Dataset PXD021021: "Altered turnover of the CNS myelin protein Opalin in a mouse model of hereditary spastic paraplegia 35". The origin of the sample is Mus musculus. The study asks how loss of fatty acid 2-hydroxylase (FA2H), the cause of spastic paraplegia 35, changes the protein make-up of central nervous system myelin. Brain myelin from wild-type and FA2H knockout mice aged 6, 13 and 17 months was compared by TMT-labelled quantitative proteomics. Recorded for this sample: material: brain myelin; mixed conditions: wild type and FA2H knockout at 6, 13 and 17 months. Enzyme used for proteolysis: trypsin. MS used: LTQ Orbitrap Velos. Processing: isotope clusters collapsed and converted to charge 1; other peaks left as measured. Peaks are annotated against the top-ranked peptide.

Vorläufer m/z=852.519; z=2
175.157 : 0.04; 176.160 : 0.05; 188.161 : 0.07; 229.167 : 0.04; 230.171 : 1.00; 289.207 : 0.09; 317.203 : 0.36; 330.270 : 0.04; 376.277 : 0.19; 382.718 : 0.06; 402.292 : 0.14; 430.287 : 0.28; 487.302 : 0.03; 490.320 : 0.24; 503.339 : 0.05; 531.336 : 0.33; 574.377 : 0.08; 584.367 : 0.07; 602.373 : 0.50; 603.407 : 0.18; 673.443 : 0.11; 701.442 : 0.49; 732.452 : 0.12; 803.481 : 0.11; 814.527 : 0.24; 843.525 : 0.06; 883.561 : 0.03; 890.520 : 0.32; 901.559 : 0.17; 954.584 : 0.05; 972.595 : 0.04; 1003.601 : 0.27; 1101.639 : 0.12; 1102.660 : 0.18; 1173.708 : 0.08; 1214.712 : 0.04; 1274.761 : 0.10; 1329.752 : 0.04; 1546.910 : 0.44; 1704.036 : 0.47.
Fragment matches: 230.171 (tag ion), 602.373 (b4), 701.442 (b5), 1704.036 (prec), 317.203 (b1), 531.336 (b3), 890.520 (y6), 430.287 (b2), 1003.601 (y7), 814.527 (b6), 490.320 (y2), 376.277 (y1), 603.407 (y3), 1102.660 (y8), 901.559 (b7), 402.292 (a2), 1101.639 (b9), 732.452 (y4), 803.481 (y5), 673.443 (a5), 1274.761 (y10), 289.207 (a1), 1173.708 (y9), 574.377 (a4), 584.367 (b4-18), 954.584 (b8-18), 503.339 (a3), 1214.712 (b10), 972.595 (b8)
Shortlist:
1) [TMT6plex]-SLTAVLSAELNK[TMT6plex] (prob. 0.99)
Modifications: a TMT 6/10/11-plex tag on the N-terminus and a TMT 6/10/11-plex tag on K12; Elemental formula: C70[13C]8H136N16[15N]2O23; Calculated monoisotopic mass: 1703.0235 Da; Matched intensity: 88%; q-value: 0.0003; Source protein: Reticulon-4 (Rtn4, Q99P72); Location: 961-972; Order not shown by the fragments: none